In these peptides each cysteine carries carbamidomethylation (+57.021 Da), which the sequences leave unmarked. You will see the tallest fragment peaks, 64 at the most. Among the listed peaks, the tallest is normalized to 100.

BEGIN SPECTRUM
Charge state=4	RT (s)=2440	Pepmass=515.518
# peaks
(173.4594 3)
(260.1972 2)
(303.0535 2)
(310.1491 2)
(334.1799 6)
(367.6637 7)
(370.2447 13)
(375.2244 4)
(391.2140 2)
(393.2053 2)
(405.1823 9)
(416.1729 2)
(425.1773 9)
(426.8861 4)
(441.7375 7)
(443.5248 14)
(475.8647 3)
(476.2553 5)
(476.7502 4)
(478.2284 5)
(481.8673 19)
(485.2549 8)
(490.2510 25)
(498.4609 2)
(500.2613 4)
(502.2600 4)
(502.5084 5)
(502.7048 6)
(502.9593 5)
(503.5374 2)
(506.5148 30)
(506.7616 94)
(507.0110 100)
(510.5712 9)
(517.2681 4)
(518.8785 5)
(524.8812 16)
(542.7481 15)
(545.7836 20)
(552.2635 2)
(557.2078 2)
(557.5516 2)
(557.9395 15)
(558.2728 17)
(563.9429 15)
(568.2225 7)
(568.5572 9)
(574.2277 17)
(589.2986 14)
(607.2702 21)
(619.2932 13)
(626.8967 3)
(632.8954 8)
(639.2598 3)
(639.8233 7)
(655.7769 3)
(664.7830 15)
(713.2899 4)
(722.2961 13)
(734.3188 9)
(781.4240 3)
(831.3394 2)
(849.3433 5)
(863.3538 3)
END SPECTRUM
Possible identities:
1. KLQPEGQTSGSSRADGVSVR, 90%
Share of listed intensity explained: 15%
Bonds covered: 5 of 19
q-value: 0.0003
Species: Mus musculus
Measured neutral mass: 2058.043 Da
Order not shown by the fragments: K1-Q3, P4-Q7, S11-R20
Fragment matches: 370.2447 [b3], 391.2140 [b7++], 393.2053 [y12+++], 426.8861 [y13+++], 441.7375 [b8++], 485.2549 [b9++], 517.2681 [y10++], 545.7836 [y11++], 563.9429 [y17+++], 589.2986 [y12++], 639.8233 [y13++], 781.4240 [b7]
Apparently also in the isolation window: ARKDEPEEEEDDEDDLK, 4+, precursor 516.22. Ions: 260.1972 [y2], 375.2244 [y3], 490.2510 [y4], 619.2932 [y5], 734.3188 [y6], 849.3433 [y7]

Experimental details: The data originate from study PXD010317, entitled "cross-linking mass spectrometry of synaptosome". organism=Mus musculus. The peptides result from digestion with trypsin. Instrument used: LTQ Orbitrap Elite. Fragmentation used: CID.